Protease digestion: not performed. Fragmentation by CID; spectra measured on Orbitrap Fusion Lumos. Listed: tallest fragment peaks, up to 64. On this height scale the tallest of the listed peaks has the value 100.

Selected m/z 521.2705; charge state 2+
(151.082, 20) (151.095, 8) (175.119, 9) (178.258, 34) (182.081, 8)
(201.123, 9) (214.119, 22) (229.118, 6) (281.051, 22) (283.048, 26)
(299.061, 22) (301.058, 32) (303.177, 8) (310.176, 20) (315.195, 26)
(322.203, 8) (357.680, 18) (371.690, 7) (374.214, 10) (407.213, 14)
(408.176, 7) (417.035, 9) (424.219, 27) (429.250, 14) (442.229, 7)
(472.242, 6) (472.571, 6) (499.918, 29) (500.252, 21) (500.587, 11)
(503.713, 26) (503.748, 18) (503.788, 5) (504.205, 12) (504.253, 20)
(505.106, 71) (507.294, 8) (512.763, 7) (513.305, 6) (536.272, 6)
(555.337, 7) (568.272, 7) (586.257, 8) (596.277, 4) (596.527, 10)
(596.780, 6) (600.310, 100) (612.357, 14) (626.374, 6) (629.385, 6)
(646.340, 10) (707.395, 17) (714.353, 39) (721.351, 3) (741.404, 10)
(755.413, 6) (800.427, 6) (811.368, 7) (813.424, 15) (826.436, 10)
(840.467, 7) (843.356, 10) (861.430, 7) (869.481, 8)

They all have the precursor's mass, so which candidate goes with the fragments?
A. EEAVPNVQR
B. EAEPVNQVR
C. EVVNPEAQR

C fits best.

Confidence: 0.99
Labelled peaks:
* 175.119 = y1
* 303.177 = y2
* 374.214 = y3
* 600.310 = y5
* 714.353 = y6
* 357.680 = y6^2
* 813.424 = y7
* 407.213 = y7^2
* 229.118 = b2
* 442.229 = b4
* 310.176 = b3-H2O
* 424.219 = b4-H2O
* 721.351 = b7-H2O
* 201.123 = a2